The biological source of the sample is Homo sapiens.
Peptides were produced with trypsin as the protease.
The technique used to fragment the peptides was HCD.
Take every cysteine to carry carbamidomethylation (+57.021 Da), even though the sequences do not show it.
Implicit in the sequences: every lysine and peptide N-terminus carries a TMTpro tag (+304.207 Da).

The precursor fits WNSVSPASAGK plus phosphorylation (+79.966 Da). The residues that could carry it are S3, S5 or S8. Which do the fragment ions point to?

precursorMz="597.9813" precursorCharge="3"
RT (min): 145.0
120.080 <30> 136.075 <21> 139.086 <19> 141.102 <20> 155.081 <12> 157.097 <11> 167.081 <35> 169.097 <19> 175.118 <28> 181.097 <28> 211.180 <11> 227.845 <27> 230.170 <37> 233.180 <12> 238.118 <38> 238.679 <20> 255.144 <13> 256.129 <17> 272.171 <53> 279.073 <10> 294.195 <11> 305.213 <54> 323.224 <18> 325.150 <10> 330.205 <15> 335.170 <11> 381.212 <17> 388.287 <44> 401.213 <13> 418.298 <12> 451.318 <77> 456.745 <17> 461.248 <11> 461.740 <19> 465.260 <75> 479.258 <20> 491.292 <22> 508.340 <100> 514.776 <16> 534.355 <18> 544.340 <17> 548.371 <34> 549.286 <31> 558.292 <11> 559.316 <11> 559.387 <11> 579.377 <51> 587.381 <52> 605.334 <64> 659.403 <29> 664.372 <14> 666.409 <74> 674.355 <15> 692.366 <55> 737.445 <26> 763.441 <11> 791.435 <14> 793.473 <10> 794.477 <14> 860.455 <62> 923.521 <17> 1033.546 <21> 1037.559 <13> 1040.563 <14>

When tested against b3 at 692.366 and b4 at 791.435, the placement at S5 holds and the placement at S3 does not. S5 fits y4 at 666.409 and y5 at 737.445; the alternative, S8, fails to. Result: site S5, WNSVS(ph)PASAGK.

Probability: 99%
Annotated peaks: 451.318 [y1], 508.340 [y2], 579.377 [y3], 666.409 [y4], 737.445 [y5], 491.292 [b1], 605.334 [b2], 692.366 [b3], 791.435 [b4], 674.355 [b3-H2O], 860.455 [b5-H3PO4], 664.372 [a3], 763.441 [a4], 238.118 [internal PAS-H2O], 256.129 [internal PAS], 305.213 [tag ion]